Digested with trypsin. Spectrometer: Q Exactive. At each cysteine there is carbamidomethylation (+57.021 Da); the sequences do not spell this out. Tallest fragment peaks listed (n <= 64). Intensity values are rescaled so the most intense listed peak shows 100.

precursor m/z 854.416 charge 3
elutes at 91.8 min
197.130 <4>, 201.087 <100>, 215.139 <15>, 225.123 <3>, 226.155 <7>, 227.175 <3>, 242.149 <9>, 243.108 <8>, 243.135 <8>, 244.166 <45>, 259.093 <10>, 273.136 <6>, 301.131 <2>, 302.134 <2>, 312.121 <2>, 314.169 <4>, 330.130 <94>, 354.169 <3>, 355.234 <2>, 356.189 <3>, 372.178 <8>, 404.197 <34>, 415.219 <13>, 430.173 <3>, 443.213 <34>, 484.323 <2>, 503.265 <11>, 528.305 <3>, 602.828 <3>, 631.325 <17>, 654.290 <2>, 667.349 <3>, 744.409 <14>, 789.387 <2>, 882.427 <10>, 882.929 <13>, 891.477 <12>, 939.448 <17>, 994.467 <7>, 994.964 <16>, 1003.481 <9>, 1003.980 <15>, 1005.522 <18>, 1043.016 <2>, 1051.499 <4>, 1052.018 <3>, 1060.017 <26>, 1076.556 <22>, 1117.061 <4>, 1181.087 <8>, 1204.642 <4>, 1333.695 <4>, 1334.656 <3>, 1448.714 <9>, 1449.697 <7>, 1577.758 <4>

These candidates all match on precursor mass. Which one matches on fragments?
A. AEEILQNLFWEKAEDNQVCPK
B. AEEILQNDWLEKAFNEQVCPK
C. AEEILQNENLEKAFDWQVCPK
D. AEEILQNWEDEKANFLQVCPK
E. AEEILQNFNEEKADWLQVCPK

AEEILQNWEDEKANFLQVCPK, listed as D. How many b and y ions does each candidate match? 12 for A, 12 for B, 12 for C, 23 for D and 13 for E.

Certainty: 99%
Fragment matches:
- 244.17: y2
- 404.20: y3
- 503.27: y4
- 631.33: y5
- 744.41: y6
- 891.48: y7
- 1005.52: y8
- 1076.56: y9
- 1204.64: y10
- 602.83: y10++
- 1333.70: y11
- 667.35: y11++
- 1448.71: y12
- 1577.76: y13
- 789.39: y13++
- 882.43: y14++
- 939.45: y15++
- 1003.48: y16++
- 1060.02: y17++
- 1181.09: y19++
- 201.09: b2
- 330.13: b3
- 443.21: b4
- 226.16: y2-H2O
- 994.47: y16-H2O++
- 994.96: y16-NH3++
- 1051.50: y17-NH3++
- 312.12: b3-H2O
- 302.13: a3
- 415.22: a4
- 215.14: int(EI-CO)
- 225.12: int(EI-H2O)
- 227.18: int(IL)
- 242.15: int(LQ)
- 243.11: int(QN)
- 243.14: int(EI)
- 259.09: int(EE)
- 273.14: int(NW-CO)
- 301.13: int(NW)
- 354.17: int(EEI-H2O)
- 355.23: int(ILQ)
- 372.18: int(EEI)
- 430.17: int(NWE)
- 882.93: y14++ 13C
- 1003.98: y16++ 13C